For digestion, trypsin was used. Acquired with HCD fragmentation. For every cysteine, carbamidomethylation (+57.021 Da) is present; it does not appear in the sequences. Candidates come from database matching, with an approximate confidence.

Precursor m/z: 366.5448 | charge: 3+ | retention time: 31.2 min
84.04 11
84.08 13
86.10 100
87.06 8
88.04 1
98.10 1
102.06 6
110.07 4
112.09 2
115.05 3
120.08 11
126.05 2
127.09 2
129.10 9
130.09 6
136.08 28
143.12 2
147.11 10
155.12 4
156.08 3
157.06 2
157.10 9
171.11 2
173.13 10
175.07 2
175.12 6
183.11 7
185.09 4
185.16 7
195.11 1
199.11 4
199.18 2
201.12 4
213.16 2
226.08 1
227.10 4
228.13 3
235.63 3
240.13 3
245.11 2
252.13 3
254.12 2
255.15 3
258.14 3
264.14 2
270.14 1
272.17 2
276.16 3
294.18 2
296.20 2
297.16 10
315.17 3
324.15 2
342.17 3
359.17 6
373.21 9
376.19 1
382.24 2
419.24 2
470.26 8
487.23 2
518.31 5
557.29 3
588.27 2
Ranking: {"GGLSIISPPEK": "99%"}
Mods: none
Chemical formula: C49H84N12O16
Theoretical neutral mass: 1096.6128 Da
Share of listed intensity explained: 68%
Backbone bonds with an ion: 8 of 10
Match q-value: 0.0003
Observed mass: 1096.613 Da
Order not shown by the fragments: none
What each peak is: 84.04 = imm(E-H2O), 84.08 = imm(K-NH3), 86.10 = imm(L/I), 87.06 = a(2), 102.06 = imm(E), 115.05 = b(2), 129.10 = y(1)-H2O, 130.09 = y(1)-NH3, 143.12 = int(GL-CO), 147.11 = y(1), 157.10 = int(SP-CO), 171.11 = int(GL), 173.13 = int(LS-CO), 183.11 = int(LS-H2O), 185.09 = int(SP), 195.11 = int(PP), 199.11 = int(PE-CO), 201.12 = int(LS), 227.10 = int(PE), 228.13 = b(3), 235.63 = y(4)²⁺, 258.14 = y(2)-H2O, 270.14 = y(5)-H2O²⁺, 276.16 = y(2), 297.16 = b(4)-H2O, 315.17 = b(4), 324.15 = int(PPE), 373.21 = y(3), 470.26 = y(4), 557.29 = y(5)